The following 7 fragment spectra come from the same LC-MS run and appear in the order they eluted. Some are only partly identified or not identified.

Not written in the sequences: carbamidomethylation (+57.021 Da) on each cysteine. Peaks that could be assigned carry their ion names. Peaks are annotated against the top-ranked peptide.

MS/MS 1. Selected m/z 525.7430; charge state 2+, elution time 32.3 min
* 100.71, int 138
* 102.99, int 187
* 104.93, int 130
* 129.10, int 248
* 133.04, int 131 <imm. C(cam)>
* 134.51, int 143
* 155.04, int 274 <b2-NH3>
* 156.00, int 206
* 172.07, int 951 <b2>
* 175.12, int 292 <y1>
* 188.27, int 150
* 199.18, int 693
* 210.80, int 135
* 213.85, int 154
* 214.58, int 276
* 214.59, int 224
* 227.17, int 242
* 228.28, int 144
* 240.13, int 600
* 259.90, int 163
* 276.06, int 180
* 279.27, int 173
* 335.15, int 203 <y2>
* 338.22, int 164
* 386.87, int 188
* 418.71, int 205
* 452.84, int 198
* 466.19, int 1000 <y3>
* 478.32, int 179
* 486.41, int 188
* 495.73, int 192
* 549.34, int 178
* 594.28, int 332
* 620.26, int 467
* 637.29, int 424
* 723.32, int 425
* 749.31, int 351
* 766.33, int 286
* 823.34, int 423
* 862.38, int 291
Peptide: GNLEK(ac)MCR at M+1
Confidence in the match: likely
Other contenders: (ac)-GNLEKMCR at M+1 [unlikely]
The site of the modification is ambiguous.

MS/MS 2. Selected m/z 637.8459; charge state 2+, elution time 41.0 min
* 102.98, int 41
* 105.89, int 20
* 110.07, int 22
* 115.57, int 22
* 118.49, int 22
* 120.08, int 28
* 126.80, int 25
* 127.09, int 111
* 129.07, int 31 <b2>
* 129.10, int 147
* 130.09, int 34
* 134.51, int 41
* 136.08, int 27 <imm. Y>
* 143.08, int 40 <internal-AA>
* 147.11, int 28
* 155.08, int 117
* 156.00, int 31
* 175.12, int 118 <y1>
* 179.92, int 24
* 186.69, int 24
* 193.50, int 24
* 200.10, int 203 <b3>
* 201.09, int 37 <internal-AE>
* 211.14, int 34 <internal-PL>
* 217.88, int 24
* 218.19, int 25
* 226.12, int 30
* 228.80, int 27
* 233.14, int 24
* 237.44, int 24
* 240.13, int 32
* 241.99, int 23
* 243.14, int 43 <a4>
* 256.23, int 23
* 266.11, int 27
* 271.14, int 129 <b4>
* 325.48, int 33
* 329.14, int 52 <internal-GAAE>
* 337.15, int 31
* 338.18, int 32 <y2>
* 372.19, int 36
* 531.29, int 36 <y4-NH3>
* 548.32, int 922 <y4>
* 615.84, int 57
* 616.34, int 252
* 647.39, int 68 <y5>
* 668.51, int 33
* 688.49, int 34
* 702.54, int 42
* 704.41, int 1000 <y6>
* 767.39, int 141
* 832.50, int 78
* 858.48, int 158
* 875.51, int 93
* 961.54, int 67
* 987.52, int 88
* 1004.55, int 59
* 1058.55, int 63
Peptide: AGAAEK(ac)GVPLYR at M+1
Confidence in the match: confident
Calculated mass: 1272.6826 Da
Taxon: Mus musculus

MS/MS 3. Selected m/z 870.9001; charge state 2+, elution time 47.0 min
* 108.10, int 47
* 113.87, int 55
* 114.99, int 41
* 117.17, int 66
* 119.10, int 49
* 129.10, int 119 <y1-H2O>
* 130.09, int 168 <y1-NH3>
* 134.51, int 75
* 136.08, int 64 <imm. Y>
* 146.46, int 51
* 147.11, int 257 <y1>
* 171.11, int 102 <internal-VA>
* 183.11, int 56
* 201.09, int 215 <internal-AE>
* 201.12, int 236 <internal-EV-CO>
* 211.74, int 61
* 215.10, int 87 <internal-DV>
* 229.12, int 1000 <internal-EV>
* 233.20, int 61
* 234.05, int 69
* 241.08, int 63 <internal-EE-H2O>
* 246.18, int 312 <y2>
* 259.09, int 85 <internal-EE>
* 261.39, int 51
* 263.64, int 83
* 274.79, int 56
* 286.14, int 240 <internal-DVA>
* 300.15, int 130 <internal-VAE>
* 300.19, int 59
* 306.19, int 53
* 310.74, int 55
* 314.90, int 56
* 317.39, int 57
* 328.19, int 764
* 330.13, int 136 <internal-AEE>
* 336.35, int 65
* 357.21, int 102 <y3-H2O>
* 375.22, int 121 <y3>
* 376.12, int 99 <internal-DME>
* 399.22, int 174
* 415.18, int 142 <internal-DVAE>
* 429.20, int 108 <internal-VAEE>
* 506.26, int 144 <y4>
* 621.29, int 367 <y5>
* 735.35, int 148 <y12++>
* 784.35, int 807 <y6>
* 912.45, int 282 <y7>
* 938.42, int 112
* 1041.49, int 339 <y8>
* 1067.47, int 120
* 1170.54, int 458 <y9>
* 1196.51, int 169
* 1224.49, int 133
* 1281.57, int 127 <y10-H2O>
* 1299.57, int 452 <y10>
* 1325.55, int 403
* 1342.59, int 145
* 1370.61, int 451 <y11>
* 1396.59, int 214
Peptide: (ac)-IDVAEEEKYDMEVK at M+1
Confidence in the match: likely
Other contenders: IDVAEEEK(ac)YDMEVK at M+1 [unlikely]
The site of the modification is ambiguous.
Taxon: Mus musculus

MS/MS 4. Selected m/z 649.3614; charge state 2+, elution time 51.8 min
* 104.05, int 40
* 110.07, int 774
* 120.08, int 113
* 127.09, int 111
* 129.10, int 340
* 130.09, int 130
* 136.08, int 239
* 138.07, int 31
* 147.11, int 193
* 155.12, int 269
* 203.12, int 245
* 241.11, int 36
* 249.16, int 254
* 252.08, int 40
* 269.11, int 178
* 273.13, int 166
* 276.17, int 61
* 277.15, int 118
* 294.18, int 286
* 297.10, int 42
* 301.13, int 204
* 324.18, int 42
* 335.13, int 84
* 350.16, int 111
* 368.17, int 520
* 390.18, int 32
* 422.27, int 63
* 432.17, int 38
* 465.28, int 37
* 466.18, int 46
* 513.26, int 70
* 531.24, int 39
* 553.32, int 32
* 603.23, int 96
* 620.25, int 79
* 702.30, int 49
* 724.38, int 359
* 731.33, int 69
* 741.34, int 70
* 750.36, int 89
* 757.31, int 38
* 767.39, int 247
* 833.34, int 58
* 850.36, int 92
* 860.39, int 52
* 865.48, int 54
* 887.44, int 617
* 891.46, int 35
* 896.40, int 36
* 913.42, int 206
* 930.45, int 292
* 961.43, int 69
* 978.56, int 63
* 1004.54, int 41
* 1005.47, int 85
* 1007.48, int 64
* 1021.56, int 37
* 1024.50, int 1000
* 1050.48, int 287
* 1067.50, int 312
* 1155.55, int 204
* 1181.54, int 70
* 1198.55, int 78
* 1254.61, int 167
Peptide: no reliable match

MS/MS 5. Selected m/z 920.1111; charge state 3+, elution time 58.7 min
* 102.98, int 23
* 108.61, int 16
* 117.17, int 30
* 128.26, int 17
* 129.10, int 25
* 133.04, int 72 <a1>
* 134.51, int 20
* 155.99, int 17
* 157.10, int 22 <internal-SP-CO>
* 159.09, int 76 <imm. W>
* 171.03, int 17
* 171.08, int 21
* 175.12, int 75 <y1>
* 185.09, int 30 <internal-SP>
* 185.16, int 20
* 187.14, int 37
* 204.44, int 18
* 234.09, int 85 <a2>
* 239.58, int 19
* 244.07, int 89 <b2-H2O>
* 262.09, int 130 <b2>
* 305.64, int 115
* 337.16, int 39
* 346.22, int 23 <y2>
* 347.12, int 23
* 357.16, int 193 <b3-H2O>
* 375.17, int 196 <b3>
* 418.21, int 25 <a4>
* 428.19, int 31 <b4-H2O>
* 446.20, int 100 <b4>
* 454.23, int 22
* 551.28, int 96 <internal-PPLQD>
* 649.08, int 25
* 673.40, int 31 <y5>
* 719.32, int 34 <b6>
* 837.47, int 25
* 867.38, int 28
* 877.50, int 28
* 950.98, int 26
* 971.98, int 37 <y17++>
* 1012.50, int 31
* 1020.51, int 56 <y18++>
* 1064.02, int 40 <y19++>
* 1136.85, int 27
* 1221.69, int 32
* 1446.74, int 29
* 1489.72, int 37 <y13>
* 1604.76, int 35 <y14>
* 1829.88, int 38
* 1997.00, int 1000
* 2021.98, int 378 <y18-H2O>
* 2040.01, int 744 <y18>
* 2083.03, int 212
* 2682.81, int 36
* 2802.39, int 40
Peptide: CTLAWSPPLQDGGSDISHYVVEK(carb)R
Confidence in the match: possible

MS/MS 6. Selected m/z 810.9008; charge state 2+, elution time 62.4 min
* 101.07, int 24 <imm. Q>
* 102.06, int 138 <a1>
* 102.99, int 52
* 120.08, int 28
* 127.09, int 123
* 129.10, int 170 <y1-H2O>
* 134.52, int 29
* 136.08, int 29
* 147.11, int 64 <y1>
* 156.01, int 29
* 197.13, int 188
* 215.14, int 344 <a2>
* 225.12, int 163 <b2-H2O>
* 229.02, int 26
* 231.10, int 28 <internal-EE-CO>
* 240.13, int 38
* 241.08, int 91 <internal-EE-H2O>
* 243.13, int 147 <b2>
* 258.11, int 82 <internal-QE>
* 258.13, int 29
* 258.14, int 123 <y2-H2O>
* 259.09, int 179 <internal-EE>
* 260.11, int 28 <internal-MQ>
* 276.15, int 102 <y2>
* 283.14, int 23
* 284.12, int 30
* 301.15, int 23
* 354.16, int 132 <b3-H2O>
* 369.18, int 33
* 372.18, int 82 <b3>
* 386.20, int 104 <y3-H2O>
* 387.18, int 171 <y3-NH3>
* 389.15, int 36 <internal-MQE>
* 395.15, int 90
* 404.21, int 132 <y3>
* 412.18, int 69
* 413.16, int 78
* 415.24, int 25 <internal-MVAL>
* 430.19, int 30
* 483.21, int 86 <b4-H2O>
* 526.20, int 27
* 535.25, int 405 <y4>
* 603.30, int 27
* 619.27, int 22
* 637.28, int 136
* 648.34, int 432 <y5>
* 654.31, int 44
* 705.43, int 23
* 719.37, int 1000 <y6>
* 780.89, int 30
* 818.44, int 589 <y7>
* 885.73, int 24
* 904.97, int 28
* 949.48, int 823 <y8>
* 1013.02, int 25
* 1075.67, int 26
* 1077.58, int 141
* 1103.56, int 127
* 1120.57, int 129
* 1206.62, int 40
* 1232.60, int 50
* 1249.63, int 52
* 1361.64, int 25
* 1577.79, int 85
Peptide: ELEEK(ac)MVALMQEK at M+1
Confidence in the match: confident
Calculated mass: 1618.7946 Da

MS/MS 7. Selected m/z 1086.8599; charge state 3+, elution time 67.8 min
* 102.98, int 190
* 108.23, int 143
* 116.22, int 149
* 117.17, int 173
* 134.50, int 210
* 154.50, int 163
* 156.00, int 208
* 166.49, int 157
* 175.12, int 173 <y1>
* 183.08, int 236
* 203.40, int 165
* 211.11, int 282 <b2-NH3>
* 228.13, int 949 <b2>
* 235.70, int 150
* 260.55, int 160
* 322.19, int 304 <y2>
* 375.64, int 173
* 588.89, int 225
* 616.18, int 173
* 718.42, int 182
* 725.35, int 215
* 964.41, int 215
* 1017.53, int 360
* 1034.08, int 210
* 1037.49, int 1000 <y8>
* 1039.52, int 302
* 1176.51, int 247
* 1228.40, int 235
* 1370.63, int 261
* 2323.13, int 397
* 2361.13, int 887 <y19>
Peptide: VQEQELK(ac)YEFEQGLSEKLSEQELEFR at M+1
Confidence in the match: possible
Other contenders: VQEQ(deam)ELK(ac)YEFEQGLSEKLSEQELEFR [unlikely]
Deamidation and a 13C precursor both add about 1 Da.

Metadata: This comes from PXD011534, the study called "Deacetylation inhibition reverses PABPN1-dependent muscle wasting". The origin of the sample is Mus musculus. The study asks how reduced PABPN1 levels cause muscle wasting by comparing proteome and acetylome of mouse muscles expressing shRNA against PABPN1 with control muscles. Acetylated peptides were enriched with anti-acetyl-lysine beads and analysed alongside total proteomes. The proteins had been digested by trypsin. Measurements were performed with Q Exactive as the instrument.